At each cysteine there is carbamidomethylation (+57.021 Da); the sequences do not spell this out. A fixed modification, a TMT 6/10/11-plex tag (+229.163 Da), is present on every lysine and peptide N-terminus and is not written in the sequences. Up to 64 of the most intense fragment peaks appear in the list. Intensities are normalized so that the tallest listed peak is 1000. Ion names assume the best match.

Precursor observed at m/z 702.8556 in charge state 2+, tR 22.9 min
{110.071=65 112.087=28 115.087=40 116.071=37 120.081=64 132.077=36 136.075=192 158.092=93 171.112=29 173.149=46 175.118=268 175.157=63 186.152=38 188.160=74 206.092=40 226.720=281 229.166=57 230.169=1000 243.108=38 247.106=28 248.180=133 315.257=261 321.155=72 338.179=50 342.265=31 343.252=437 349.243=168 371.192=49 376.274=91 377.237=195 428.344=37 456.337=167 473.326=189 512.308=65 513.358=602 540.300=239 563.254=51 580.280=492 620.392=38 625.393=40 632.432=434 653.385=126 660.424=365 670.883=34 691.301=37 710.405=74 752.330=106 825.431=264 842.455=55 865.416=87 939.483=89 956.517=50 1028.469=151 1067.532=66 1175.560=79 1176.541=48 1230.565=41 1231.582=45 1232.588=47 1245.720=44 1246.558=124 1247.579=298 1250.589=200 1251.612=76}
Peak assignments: 112.087 -> imm(R-NH3); 120.081 -> imm(F); 136.075 -> imm(Y); 158.092 -> y1-NH3; 175.118 -> y1; 230.169 -> whole tag; 321.155 -> y2-NH3; 338.179 -> y2; 349.243 -> a1; 377.237 -> b1; 512.308 -> a2; 540.300 -> b2; 563.254 -> y4-NH3; 580.280 -> y4; 625.393 -> a3; 653.385 -> b3; 710.405 -> b4; 752.330 -> y6; 825.431 -> b5; 865.416 -> y7; 939.483 -> b6; 1028.469 -> y8; 1067.532 -> b7
Peptide call: FYLGDNQYR 99%
Modifications: only the fixed ones
Chemical formula: C62[13C]4H94N15[15N]O18
Calculated mass: 1403.7037 Da
Intensity explained: 45%
Bonds covered: 8 of 8
Measured neutral mass: 1403.697 Da
Order not fixed by the main ion series: none

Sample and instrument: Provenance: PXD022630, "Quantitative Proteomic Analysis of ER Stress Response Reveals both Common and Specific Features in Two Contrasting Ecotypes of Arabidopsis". Derived from Arabidopsis thaliana. Cleaved with trypsin. Instrument and fragmentation method: Q Exactive, HCD.